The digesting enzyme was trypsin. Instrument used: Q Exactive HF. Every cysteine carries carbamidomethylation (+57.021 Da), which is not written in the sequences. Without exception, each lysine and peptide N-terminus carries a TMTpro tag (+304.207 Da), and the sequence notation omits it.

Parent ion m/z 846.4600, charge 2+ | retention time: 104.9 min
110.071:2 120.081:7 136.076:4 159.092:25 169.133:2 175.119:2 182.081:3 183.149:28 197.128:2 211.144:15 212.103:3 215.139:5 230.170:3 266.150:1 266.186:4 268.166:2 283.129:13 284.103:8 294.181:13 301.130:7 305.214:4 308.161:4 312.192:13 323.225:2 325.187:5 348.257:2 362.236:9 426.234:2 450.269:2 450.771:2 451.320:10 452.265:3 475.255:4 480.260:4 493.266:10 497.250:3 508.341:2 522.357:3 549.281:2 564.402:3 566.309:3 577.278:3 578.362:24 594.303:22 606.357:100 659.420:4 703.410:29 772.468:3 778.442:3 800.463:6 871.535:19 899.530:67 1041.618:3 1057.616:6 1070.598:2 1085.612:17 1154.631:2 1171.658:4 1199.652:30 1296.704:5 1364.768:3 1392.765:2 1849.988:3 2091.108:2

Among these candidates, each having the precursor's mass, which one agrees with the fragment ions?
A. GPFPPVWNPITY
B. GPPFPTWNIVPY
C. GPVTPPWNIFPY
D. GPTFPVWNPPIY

A
Count the b and y ions that match: 11 for A, 4 for B, 2 for C and 2 for D.

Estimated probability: 99%
Ion assignments: immonium F (120.081), immonium Y (136.076), immonium W (159.092), internal PV-CO (169.133), y1 (182.081), internal PI-CO (183.149), internal PV (197.128), internal PI (211.144), internal NP (212.103), internal IT (215.139), y2 (283.129), internal PPV (294.181), internal WN (301.130), tag ion (305.214), internal PIT (312.192), internal NPI (325.187), b1 (362.236), internal NPIT (426.234), y4-H2O (475.255), internal PPVW (480.260), y4 (493.266), internal PVWN (497.250), a3 (578.362), internal PPVWN (594.303), b3 (606.357), b4 (703.410), a5 (772.468), b5 (800.463), a6 (871.535), b6 (899.530), a7 (1057.616), b7 (1085.612), a8 (1171.658), b8 (1199.652), b9 (1296.704), b10-NH3 (1392.765)